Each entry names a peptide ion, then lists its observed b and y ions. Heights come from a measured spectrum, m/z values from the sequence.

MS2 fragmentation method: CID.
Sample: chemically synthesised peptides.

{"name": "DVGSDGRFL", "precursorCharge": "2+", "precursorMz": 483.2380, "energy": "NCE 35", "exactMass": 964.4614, "data": [[215.1026, 280, "b2"], [272.1241, 30, "b3"], [359.1561, 50, "b4"], [376.1903, 30, "y7 2+"], [425.7245, 20, "y8 2+"], [435.2714, 20, "y3"], [474.1831, 330, "b5"], [492.2929, 80, "y4"], [607.3198, 110, "y5"], [694.3519, 60, "y6"], [751.3734, 999, "y7"]]}

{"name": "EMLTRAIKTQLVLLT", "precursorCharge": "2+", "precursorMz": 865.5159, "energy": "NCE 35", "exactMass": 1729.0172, "data": [[472.2733, 10, "b8 2+"], [522.7972, 10, "b9 2+"], [550.3579, 10, "y10 2+"], [586.8264, 20, "b10 2+"], [628.4084, 20, "y11 2+"], [631.3232, 60, "b5"], [643.3685, 80, "b11 2+"], [678.9323, 70, "y12 2+"], [686.4447, 50, "y6"], [692.9027, 110, "b12 2+"], [702.3604, 90, "b6"], [735.4743, 130, "y13 2+"], [749.4447, 340, "b13 2+"], [787.4924, 110, "y7"], [800.9946, 40, "y14 2+"], [805.9868, 519, "b14 2+"], [815.4444, 999, "b7"], [915.5873, 60, "y8"], [943.5394, 240, "b8"], [1028.6714, 20, "y9"], [1044.5870, 70, "b9"], [1172.6456, 60, "b10"], [1285.7296, 70, "b11"], [1384.7981, 50, "b12"]]}

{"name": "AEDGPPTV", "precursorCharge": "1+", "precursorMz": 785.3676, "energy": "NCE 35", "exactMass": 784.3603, "data": [[316.1139, 90, "b3"], [413.2395, 999, "y4"], [470.2609, 330, "y5"], [567.2409, 190, "b6"], [585.2878, 370, "y6"], [668.2886, 879, "b7"], [714.3304, 20, "y7"]]}

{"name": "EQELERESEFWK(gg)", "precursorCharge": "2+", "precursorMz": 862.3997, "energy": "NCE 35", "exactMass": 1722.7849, "data": [[261.1557, 410, "y1"], [387.1510, 10, "b3"], [447.2350, 739, "y2"], [500.2351, 10, "b4"], [594.3035, 490, "y3"], [612.7858, 10, "y8 2+"], [629.2777, 30, "b5"], [669.3279, 40, "y9 2+"], [723.3461, 150, "y4"], [732.3255, 70, "b11 2+"], [733.8492, 80, "y10 2+"], [785.3788, 90, "b6"], [797.8784, 150, "y11 2+"], [810.3781, 110, "y5"], [914.4214, 100, "b7"], [939.4207, 60, "y6"], [1001.4534, 140, "b8"], [1095.5217, 120, "y7"], [1130.4960, 569, "b9"], [1224.5643, 90, "y8"], [1277.5645, 779, "b10"], [1337.6484, 70, "y9"], [1463.6438, 999, "b11"], [1466.6910, 50, "y10"]]}

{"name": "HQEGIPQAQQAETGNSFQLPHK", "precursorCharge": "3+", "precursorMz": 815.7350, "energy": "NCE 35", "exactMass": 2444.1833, "data": [[266.1248, 70, "b2"], [284.1717, 40, "y2"], [311.6872, 20, "y5 2+"], [381.2245, 360, "y3"], [385.2214, 20, "y6 2+"], [395.1674, 50, "b3"], [428.7374, 50, "y7 2+"], [431.2143, 40, "b8 2+"], [452.1888, 30, "b4"], [485.7589, 20, "y8 2+"], [494.3085, 150, "y4"], [495.2436, 70, "b9 2+"], [514.2696, 40, "y9 2+"], [559.2729, 110, "b10 2+"], [564.7935, 60, "y10 2+"], [565.2729, 899, "b5"], [594.7914, 260, "b11 2+"], [622.3671, 90, "y5"], [629.3148, 70, "y11 2+"], [659.3127, 70, "b12 2+"], [662.3256, 20, "b6"], [664.8333, 80, "y12 2+"], [709.8366, 120, "b13 2+"], [728.8626, 110, "y13 2+"], [738.3473, 60, "b14 2+"], [769.4355, 180, "y6"], [790.3842, 180, "b7"], [792.8919, 120, "y14 2+"], [795.3688, 90, "b15 2+"], [828.4105, 30, "y15 2+"], [838.8848, 40, "b16 2+"], [856.4676, 130, "y7"], [861.4213, 150, "b8"], [892.4398, 20, "y16 2+"], [912.4190, 60, "b17 2+"], [940.9661, 999, "y17 2+"], [970.5105, 140, "y8"], [976.4483, 160, "b18 2+"], [989.4799, 190, "b9"], [997.5081, 20, "y18 2+"], [1026.0189, 180, "y19 2+"], [1027.5320, 340, "y9"], [1032.9904, 539, "b19 2+"], [1081.5167, 120, "b20 2+"], [1090.5402, 290, "y20 2+"], [1117.5385, 90, "b10"], [1128.5796, 260, "y10"], [1150.0461, 180, "b21 2+"], [1154.5695, 60, "y21 2+"], [1188.5756, 80, "b11"], [1257.6222, 120, "y11"], [1317.6182, 80, "b12"], [1328.6593, 130, "y12"], [1418.6659, 20, "b13"], [1456.7179, 30, "y13"], [1475.6874, 20, "b14"]]}

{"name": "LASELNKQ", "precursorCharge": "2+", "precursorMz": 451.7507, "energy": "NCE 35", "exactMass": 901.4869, "data": [[147.0764, 133, "y1"], [185.1284, 366, "b2"], [272.1605, 67, "b3"], [275.1714, 67, "y2"], [359.6901, 133, "y6 2+"], [378.7162, 100, "b7 2+"], [389.2143, 233, "y3"], [395.2087, 33, "y7 2+"], [401.2031, 133, "b4"], [502.2984, 333, "y4"], [514.2871, 100, "b5"], [628.3301, 33, "b6"], [631.3409, 133, "y5"], [718.3730, 999, "y6"], [756.4250, 300, "b7"], [789.4101, 100, "y7"]]}